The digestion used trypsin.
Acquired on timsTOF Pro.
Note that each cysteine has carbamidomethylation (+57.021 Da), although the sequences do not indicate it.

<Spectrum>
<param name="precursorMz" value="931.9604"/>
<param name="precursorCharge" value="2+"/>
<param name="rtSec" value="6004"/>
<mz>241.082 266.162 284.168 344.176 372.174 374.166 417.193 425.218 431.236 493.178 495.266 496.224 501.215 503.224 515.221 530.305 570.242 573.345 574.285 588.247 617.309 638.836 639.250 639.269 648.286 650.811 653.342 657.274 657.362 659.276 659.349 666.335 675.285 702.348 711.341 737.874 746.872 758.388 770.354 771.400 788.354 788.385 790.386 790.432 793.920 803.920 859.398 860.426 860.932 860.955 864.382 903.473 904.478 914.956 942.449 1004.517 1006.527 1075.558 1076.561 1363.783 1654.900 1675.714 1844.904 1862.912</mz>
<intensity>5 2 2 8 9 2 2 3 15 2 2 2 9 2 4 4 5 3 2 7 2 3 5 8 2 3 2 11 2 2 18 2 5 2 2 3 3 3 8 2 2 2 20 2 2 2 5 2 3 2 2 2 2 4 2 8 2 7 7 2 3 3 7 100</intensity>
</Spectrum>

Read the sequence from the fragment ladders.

The precursor m/z of 931.9604 at charge 2+ translates to a neutral mass of 1861.906 Da.

y ladder (C-terminus first), start = water + proton (19.018):
y2 284.168: +265.150 = a gap that fits H + K (order open)
y3 431.236: +147.068 = F
y4 530.305: +99.069 = V
y5 659.349: +129.044 = E
y6 790.386: +131.037 = M
y7 903.473: +113.087 = L/I
y8 1004.517: +101.044 = T
y9 1075.558: +71.041 = A
Last y ion to whole peptide (MH+): 787.36 = an open gap

b ladder (N-terminus first), start = proton (1.007):
b? 372.174: +371.167 = an open gap
b? 501.215: +129.041 = E
b? 588.247: +87.032 = S
b? 675.285: +87.038 = S
b? 788.354: +113.069 = L/I
b? 859.398: +71.044 = A

From these steps alone: [gap 371.167]ESSLATLMEVF[gap 265.150]. Each L may be isoleucine.

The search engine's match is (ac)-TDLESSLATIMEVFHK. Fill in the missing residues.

Gap 371.167 -> (ac)-TDL (371.169)
Gap 265.150 -> HK (265.154)
Peptide mass: 1861.913 Da (calculated).

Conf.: high, 99%
Interpreted peaks:
* 241.082 = b2-H2O
* 284.168 = y2
* 344.176 = a3
* 372.174 = b3
* 417.193 = internal-LESS
* 431.236 = y3
* 501.215 = b4
* 530.305 = y4
* 570.242 = b5-H2O
* 588.247 = b5
* 657.274 = b6-H2O
* 659.349 = y5
* 675.285 = b6
* 770.354 = b7-H2O
* 788.354 = b7
* 790.386 = y6
* 793.920 = y14-H2O^2+
* 859.398 = b8
* 860.426 = y15^2+
* 860.932 = y15^2+ iso1
* 903.473 = y7
* 904.478 = y7 iso1
* 942.449 = b9-H2O
* 1004.517 = y8
* 1075.558 = y9
* 1076.561 = y9 iso1
* 1862.912 = parent